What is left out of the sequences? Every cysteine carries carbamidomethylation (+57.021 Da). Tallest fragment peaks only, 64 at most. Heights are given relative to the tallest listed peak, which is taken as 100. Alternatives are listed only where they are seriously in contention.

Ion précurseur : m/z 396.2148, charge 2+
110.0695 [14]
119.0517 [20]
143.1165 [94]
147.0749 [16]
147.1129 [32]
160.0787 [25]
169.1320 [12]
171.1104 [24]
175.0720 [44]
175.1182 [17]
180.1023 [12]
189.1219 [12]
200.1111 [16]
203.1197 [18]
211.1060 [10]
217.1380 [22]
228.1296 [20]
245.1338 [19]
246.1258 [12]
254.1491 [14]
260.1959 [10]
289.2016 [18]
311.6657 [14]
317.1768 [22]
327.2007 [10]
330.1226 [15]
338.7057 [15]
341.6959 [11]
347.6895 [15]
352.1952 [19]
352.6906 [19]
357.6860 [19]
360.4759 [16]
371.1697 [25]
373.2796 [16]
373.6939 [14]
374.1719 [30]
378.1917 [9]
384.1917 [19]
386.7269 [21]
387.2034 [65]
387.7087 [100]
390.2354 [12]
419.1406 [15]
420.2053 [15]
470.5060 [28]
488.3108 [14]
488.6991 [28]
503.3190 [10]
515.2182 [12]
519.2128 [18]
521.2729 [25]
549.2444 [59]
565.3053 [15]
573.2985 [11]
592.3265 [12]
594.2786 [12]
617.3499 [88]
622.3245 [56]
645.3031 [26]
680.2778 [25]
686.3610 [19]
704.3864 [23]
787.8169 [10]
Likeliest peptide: SSEDIIK [85%]
PTMs: none
Molecular formula: C33H58N8O14
Error: +9.8 ppm
Explained intensity: 26%
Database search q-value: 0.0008
Neutral mass: 790.415 Da
Residues the ladder does not order: none
Fragment matches:
  147.1129 y1
  260.1959 y2
  373.2796 y3
  488.3108 y4
  617.3499 y5
  704.3864 y6
  352.6906 y6++
  175.0720 b2
  419.1406 b4
  645.3031 b6
  686.3610 y6-H2O
  147.0749 a2
  387.2034 prec-H2O++

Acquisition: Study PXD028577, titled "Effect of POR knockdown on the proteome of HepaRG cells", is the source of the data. Organism(s): Homo sapiens. Sample details: strain: HepaRG; material: differentiated HepaRG cells. The digest was prepared with trypsin. Measurements were performed with 6550 iFunnel Q-TOF LC/MS as the instrument.